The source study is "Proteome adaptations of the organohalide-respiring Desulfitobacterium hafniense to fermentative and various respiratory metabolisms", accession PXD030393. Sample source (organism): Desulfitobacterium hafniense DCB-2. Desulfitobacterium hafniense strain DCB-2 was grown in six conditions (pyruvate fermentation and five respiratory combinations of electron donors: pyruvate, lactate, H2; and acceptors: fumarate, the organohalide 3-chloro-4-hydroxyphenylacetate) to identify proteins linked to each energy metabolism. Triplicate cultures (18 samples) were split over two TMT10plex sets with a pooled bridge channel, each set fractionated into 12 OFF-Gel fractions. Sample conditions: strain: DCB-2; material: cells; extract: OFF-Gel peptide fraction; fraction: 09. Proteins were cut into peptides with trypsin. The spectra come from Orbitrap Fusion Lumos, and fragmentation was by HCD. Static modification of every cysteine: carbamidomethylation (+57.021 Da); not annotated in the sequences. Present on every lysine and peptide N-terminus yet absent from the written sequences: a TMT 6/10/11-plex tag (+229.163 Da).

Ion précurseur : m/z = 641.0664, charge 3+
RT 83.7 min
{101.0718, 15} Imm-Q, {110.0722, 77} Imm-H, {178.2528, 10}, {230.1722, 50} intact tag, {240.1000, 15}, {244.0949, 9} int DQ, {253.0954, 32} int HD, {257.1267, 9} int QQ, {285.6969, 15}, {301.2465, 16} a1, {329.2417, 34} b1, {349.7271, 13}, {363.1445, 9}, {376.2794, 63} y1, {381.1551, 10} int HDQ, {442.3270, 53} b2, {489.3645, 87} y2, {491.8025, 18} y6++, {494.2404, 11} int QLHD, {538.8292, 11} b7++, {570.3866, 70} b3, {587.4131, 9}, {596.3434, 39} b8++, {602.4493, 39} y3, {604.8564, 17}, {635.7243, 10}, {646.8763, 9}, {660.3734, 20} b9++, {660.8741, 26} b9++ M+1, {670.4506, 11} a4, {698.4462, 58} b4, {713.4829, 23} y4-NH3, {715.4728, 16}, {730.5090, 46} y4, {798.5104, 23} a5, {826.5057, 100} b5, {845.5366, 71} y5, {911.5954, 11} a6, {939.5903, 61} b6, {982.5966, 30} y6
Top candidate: VLQQQLHDQILK - very high
Formula: C81[13C]8H151N21[15N]2O23; Monoisotopic mass: 1920.1562 Da; Mass error: +11.0 ppm; Share of listed intensity explained: 90%; Bond coverage: 11 of 11; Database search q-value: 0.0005; Taxon: Desulfitobacterium hafniense; Observed mass: 1920.177 Da